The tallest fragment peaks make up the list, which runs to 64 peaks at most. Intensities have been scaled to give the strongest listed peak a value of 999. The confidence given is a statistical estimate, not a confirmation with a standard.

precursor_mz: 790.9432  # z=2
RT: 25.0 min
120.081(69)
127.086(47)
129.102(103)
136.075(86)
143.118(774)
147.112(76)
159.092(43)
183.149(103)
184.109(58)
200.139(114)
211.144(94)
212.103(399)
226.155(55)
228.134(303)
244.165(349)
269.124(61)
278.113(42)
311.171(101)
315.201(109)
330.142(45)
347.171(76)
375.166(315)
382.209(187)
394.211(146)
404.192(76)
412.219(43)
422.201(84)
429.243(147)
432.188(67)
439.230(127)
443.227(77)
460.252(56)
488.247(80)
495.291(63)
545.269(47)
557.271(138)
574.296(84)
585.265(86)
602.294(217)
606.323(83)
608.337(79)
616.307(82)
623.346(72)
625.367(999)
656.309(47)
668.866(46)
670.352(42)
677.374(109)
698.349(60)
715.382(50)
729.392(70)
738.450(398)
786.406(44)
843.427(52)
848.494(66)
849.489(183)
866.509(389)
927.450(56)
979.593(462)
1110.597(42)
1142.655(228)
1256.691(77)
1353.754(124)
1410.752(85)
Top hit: [+57.0215]-LGPNYLQLPVNAPK, probability 70%
What each peak is:
147.112	y1+
244.165	y2+
315.201	y3+
429.243	y4+
625.367	y6+
738.450	y7+
866.509	y8+
979.593	y9+
1142.655	y10+
1256.691	y11+
1353.754	y12+
677.374	y12++
1410.752	y13+
228.134	b2+
439.230	b4+
602.294	b5+
715.382	b6+
843.427	b7+
129.102	y1-H2O+
226.155	y2-H2O+
412.219	y4-NH3+
608.337	y6-NH3+
849.489	y8-NH3+
668.866	y12-NH3++
422.201	b4-NH3+
585.265	b5-NH3+
698.349	b6-NH3+
143.118	a1+
200.139	a2+
574.296	a5+
183.149	internal-LP-CO
184.109	internal-PN-CO
211.144	internal-LP
212.103	internal-PN
269.124	internal-GPN
278.113	internal-NY
311.171	internal-PVN
375.166	internal-PNY
382.209	internal-PVNA
432.188	internal-GPNY
488.247	internal-PNYL
616.307	internal-PNYLQ
729.392	internal-PNYLQL
136.075	imm(Y)

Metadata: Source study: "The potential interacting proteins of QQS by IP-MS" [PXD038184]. Source species: Arabidopsis thaliana. The sample: material: anthers; time: flower stage 12-15; extract: immunoprecipitate. For digestion, trypsin was used. Instrument: LTQ; fragmentation: HCD.